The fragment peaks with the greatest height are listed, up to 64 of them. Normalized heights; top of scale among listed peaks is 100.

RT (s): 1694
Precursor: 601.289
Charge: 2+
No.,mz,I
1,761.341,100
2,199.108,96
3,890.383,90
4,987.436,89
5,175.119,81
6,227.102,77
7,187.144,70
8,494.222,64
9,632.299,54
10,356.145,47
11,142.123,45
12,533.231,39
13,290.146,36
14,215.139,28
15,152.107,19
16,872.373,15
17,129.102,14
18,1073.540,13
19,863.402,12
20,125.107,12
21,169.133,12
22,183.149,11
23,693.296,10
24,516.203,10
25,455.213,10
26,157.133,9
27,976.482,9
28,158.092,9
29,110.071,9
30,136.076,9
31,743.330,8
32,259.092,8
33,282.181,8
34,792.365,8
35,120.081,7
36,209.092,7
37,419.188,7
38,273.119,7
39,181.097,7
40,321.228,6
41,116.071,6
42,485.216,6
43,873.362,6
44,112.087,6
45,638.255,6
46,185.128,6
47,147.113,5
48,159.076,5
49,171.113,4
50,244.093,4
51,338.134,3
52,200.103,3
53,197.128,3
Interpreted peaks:
- y1, 175.12
- y2, 290.15
- y3, 419.19
- y4, 533.23
- y5, 632.30
- y6, 761.34
- y7, 890.38
- y8, 987.44
- y8^2, 494.22
- b2, 215.14
- y1-NH3, 158.09
- y2-NH3, 273.12
- y4-NH3, 516.20
- y6-H2O, 743.33
- y7-H2O, 872.37
- y7-NH3, 873.36
- y8-H2O^2, 485.22
- b2-H2O, 197.13
- a2, 187.14
- int TP-CO, 171.11
- int TP-H2O, 181.10
- int TP, 199.11
- int PE-H2O, 209.09
- int PE, 227.10
- int NE, 244.09
- int EE, 259.09
- int PEE-H2O, 338.13
- int PEE, 356.15
- int PEEV, 455.21
- imm(R-NH3), 112.09
Best candidate: LTPEEVNEDR, probability 0.99
Mods: none | Theoretical neutral mass: 1200.5622 Da | Intensity explained: 80% | Bond coverage: 8 of 9 | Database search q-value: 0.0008 | From protein: Band 7 protein (SEA0026, Q54705) | Residues: 172-181 | Protein's organism: Synechococcus elongatus | Peptide ends: one end was not made by the enzyme

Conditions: The sample originates from Synechococcus elongatus PCC 7942 = FACHB-805. Recorded for this sample: strain: PCC 7942; material: isolated thylakoid membranes; genotype: wild type; medium: BG11; treatment: growth light (40 µmol photons m-2 s-1); time: 14 days. The sample was digested using trypsin. Which instrument? Q Exactive.